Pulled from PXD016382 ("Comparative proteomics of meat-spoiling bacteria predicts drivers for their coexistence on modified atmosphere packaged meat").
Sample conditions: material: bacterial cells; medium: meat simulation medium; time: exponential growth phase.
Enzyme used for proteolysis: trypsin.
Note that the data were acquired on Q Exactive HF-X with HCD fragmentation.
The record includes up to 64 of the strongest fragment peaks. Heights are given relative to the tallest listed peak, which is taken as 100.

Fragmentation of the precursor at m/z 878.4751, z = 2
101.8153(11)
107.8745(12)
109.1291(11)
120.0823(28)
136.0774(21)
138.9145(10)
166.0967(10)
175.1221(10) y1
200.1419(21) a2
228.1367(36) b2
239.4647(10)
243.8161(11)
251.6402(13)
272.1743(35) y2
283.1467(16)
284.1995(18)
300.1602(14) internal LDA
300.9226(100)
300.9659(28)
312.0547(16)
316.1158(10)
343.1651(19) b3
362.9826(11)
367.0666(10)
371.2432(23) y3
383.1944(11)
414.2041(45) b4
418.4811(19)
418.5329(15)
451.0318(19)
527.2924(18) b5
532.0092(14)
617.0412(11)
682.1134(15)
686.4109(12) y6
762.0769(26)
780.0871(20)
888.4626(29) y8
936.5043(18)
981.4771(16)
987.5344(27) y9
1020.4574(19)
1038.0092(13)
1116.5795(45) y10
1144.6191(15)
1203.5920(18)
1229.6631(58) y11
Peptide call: NLDAILEVSDALMVPR
Match confidence: 99%
Elemental formula: C76H130N20O25S | Theoretical neutral mass: 1754.9237 Da | Mass error: +6.8 ppm | Bond coverage: 11 of 15 | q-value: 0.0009 | Organism: Leuconostoc gelidum | Measured neutral mass: 1754.936 Da | Order not shown by the fragments: N1-L2, S9-D10, A11-M13